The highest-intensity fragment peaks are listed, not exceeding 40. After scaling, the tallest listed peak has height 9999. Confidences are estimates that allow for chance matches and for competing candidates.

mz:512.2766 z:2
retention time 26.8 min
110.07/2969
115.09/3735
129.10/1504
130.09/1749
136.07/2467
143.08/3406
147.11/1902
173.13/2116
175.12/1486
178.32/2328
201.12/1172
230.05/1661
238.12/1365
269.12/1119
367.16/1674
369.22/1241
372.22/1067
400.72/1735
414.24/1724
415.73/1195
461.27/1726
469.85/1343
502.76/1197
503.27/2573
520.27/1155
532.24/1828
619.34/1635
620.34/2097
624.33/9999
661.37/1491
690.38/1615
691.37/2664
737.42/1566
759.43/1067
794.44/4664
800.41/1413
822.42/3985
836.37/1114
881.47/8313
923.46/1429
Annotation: y(1) 147.11, y(5) 461.27, y(6) 624.33, y(7) 737.42, y(8) 794.44, y(9) 881.47, b(2) 143.08, y(1)-H2O 129.10, y(1)-NH3 130.09, y(2)-NH3 201.12, y(4)-H2O 372.22, b(4)-H2O 269.12, a(2) 115.09, prec-H2O^2 503.27, Imm-Y 136.07
Top candidate: AASGIYAATAK (prob. 0.99)
Mods: none
Monoisotopic mass: 1022.5397 Da
Mass error: -1.0 ppm
Bonds covered: 6 of 10
Neutral mass: 1022.539 Da
Order taken from the database: A7-A10

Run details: The study's record names Yarrowia lipolytica and Rhodotorula toruloides. Conditions of this sample: strain: IFO0880; material: cells; method: label-free data-dependent acquisition, Orbitrap Fusion Lumos. Digestion: trypsin. Spectra were acquired by HCD fragmentation.